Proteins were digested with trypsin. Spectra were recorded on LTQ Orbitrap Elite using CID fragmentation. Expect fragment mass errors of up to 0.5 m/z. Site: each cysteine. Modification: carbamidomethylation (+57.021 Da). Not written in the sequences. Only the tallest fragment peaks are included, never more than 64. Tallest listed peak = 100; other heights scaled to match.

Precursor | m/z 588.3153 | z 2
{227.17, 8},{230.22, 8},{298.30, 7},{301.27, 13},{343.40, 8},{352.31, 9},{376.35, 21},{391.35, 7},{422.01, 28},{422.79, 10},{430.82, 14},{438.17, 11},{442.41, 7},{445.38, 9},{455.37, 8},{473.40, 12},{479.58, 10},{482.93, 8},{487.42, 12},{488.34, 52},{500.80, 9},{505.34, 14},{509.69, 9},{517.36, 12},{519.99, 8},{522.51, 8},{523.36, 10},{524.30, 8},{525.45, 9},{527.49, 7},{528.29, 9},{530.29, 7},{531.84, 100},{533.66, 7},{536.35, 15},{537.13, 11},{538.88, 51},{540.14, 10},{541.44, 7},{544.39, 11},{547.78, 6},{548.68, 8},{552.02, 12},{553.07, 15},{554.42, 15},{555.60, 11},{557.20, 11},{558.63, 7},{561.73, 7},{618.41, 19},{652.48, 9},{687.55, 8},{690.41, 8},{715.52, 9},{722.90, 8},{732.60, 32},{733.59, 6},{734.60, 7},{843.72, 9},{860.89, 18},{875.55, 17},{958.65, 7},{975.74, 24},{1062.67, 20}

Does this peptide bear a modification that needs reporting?
Negative.

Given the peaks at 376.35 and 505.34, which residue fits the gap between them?
Delta = 128.99; match: glutamate (E) (residue mass 129.04).

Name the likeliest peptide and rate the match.
LSDQNLETKK
Assignment confidence: 0.99
Next best: none in contention

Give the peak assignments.
y3	376.35
y4	505.34
y5	618.41
y6	732.60
y7++	430.82
y8	975.74
y8++	488.34
y9	1062.67
y9++	531.84
y4-H2O	487.42
y6-NH3	715.52
y8-NH3	958.65
b3-H2O	298.30
b5-NH3	541.44
a5	530.29
y6 iso1	733.59